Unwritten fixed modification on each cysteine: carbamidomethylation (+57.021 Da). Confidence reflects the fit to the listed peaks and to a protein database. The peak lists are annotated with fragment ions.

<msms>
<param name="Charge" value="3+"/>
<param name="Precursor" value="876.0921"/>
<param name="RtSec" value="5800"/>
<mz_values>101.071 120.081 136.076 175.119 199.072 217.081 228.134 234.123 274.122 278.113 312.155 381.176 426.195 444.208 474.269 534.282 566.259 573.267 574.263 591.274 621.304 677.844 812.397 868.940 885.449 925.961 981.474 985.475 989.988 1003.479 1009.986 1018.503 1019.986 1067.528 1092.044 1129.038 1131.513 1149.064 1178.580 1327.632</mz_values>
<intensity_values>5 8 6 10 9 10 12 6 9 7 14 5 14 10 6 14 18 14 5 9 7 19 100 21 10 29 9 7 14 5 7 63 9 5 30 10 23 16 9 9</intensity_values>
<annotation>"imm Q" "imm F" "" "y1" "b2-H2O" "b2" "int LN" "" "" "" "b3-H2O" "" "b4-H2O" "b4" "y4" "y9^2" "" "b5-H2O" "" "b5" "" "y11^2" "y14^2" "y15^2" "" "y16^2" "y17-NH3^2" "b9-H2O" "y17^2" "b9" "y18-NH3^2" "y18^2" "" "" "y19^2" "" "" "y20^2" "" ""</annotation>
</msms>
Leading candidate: ESLNFGQNLPGDTWPNRPEGIER
Conf.: 99%
Calculated monoisotopic mass: 2625.2572 Da; Explained intensity: 77%; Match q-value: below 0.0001; Neutral mass: 2625.254 Da; Order not shown by the fragments: E1-S2, P10-D12, T13-W14, P15-E19, G20-E22

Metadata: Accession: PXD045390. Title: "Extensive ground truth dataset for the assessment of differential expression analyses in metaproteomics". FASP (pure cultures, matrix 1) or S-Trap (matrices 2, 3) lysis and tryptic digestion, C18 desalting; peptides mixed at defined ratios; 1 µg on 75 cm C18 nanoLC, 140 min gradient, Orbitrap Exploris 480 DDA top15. The enzyme used for digestion was trypsin. Fragmentation by HCD; spectra measured on Orbitrap Exploris 480.